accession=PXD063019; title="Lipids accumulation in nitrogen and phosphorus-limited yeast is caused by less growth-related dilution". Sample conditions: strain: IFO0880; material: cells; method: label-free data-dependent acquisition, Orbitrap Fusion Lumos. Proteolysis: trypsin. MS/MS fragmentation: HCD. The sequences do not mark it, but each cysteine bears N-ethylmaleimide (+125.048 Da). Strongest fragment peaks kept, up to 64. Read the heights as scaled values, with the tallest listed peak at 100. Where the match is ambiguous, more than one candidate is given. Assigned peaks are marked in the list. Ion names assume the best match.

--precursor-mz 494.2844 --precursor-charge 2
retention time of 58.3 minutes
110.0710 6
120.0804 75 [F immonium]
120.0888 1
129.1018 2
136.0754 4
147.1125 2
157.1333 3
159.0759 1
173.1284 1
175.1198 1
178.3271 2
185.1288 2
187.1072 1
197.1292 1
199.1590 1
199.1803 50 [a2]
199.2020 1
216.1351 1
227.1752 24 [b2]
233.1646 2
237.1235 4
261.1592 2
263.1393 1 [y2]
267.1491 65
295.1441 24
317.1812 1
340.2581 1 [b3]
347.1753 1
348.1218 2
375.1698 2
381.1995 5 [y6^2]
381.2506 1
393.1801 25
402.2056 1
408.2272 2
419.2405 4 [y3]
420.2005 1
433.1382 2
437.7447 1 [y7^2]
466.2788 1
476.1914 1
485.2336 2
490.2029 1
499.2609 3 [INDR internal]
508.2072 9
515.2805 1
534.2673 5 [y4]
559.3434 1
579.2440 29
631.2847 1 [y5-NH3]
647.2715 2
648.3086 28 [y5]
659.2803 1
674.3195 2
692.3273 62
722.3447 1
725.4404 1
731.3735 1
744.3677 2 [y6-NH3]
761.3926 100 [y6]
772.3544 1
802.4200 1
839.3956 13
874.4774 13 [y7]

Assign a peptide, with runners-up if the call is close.
IIINDRPF, 99%

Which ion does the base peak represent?
The ion y6 gives the peak at m/z 761.3926; it corresponds to the last 6 residues (INDRPF), charge 1+.

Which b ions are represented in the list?
b2 and b3.

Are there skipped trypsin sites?
No.

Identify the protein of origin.
Ribosomal protein S9/S16-domain containing protein (FGENESH: predicted gene_3.396, A0A0K3C8M3, Rhodotorula toruloides), residues 284 to 291.